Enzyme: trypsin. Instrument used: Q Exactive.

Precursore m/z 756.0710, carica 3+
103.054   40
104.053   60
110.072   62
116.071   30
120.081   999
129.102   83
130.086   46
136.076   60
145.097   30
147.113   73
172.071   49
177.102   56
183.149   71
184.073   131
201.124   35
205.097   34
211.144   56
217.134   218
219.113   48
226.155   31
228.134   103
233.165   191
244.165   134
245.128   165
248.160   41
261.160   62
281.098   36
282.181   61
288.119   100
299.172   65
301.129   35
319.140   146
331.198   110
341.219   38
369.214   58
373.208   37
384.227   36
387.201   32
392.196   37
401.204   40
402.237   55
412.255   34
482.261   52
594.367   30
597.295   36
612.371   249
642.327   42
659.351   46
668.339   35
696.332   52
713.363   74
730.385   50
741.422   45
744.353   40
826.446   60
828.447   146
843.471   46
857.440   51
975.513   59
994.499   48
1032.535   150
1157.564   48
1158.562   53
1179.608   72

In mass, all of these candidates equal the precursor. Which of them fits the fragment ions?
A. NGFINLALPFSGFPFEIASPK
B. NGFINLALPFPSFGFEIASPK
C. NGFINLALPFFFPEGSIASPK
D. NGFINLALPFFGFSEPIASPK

Best fit: D
Matching b and y ions: 10 for A, 10 for B, 11 for C and 14 for D.

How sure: 0.99
Peak identities:
120.081: immonium F
129.102: y1-H2O
130.086: y1-NH3
147.113: y1
172.071: b2
177.102: int. GF-CO
183.149: int. LP-CO
205.097: int. GF
211.144: int. LP
217.134: int. PF-CO
226.155: y2-H2O
228.134: int. IN
233.165: int. FI-CO
244.165: y2
245.128: int. PF
261.160: int. FI
282.181: int. ALP
299.172: int. NLA
301.129: b3-H2O
319.140: b3
331.198: y3
341.219: int. INL
369.214: int. PIAS
384.227: y4-H2O
392.196: int. PFF
402.237: y4
412.255: int. INLA
594.367: y6-H2O
612.371: y6
642.327: b6-NH3
659.351: b6
713.363: b7-NH3
730.385: b7
826.446: b8-NH3
828.447: y8
843.471: b8
975.513: y9
1032.535: y10
1179.608: y11